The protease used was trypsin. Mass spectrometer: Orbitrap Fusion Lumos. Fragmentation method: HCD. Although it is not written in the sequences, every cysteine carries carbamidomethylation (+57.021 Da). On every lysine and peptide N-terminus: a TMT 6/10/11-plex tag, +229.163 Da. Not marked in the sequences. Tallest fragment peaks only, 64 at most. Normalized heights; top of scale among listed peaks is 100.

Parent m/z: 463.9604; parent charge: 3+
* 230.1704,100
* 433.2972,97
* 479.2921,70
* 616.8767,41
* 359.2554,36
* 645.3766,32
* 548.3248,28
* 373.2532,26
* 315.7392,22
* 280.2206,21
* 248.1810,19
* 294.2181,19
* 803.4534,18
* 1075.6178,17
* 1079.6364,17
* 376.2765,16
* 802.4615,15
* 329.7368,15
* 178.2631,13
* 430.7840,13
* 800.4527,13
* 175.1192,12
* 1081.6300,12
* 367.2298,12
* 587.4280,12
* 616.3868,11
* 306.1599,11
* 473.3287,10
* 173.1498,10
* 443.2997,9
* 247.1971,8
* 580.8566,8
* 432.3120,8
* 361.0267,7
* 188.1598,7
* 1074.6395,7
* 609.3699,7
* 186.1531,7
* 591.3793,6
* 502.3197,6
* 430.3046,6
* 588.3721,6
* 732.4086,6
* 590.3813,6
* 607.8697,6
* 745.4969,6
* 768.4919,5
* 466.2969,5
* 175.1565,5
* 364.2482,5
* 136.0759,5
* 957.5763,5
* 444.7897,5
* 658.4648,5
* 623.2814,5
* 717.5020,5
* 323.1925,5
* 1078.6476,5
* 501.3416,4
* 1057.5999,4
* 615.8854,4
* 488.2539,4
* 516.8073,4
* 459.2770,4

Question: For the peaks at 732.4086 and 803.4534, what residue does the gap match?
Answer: It works out to 71.0448, which fits alanine (A) (residue mass 71.0371).

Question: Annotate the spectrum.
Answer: whole tag = 230.1704, b1++ = 294.2181, y4++ = 323.1925, b2++ = 329.7368, b3-H2O++ = 364.2482, b3++ = 373.2532, y1+ = 376.2765, y2+ = 433.2972, b5++ = 479.2921, y3+ = 548.3248, b1+ = 587.4280, y4+ = 645.3766, b2+ = 658.4648, a3+ = 717.5020, y5+ = 732.4086, b3+ = 745.4969, y6+ = 803.4534, b5+ = 957.5763

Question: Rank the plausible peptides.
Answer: KASPN[+0.9840]GK
Conf.: 0.99

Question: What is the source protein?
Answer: Beta-arrestin-1 (Arrb1, A0A9J7JK29), residues 23 to 29; number of other genes with the same peptide: 1.